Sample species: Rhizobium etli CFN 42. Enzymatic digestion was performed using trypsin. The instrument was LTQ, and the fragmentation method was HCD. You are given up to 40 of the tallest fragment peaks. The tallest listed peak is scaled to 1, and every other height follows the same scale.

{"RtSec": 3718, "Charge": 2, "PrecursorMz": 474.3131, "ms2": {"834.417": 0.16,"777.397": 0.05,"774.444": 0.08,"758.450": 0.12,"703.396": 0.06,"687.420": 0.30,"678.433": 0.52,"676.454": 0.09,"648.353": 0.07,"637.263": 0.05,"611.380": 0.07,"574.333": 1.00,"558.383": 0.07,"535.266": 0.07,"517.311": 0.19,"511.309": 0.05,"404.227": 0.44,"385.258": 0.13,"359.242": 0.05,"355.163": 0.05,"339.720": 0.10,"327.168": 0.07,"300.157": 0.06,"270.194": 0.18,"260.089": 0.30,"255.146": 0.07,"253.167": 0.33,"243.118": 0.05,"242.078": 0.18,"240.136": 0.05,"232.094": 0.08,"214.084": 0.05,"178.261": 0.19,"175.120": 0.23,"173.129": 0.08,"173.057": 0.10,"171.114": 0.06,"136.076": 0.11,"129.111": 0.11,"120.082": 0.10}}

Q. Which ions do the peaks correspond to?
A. 175.120 y1 +R, 385.258 y3 +LP, 678.433 y6 +PPV, 339.720 y6^2, 270.194 b2 +IR, 676.454 b6, 255.146 y2-17, 253.167 b2-17

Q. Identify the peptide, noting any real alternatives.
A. IRPPVLPR (very strong, 98%)

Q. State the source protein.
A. beta-N-acetylhexosaminidase (RHE_CH01820, Q2K973), residues 93 to 100.

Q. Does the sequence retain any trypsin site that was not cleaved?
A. Missed cleavages: none.

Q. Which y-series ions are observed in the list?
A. y1, y3 and y6.

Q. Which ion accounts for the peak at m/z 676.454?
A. m/z: 676.454 | Ion: b6 | Description: the first 6 residues (IRPPVL), charge 1+